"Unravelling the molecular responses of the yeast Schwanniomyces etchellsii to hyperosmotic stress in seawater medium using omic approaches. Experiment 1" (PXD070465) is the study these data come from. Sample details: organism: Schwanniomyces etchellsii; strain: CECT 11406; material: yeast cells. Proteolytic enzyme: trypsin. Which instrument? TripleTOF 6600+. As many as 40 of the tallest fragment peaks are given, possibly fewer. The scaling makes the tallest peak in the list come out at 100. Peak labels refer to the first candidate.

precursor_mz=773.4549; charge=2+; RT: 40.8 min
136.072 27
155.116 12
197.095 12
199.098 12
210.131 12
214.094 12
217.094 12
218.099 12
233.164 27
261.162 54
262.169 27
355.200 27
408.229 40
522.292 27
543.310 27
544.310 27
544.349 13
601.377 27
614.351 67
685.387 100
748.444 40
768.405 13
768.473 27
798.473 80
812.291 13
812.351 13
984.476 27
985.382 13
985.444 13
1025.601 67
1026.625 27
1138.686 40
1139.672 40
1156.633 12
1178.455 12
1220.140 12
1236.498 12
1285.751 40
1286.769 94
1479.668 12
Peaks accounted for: 543.31 (y5), 614.35 (y6), 685.39 (y7), 798.47 (y8), 1025.60 (y10), 1138.69 (y11), 1285.75 (y12), 261.16 (b2), 408.23 (b3), 748.44 (b6), 233.16 (a2)
Sequences that fit: {"IFFLNLLAAPEGIK": "99%"}
PTMs: none | Molecular formula: C76H120N16O18 | Precursor error: -0.9 ppm | Explained intensity: 49% | Cleavages seen: 7 of 13 | Precursor neutral mass: 1544.895 Da | Order not fixed by the main ion series: I1-F2, N5-L6, P10-K14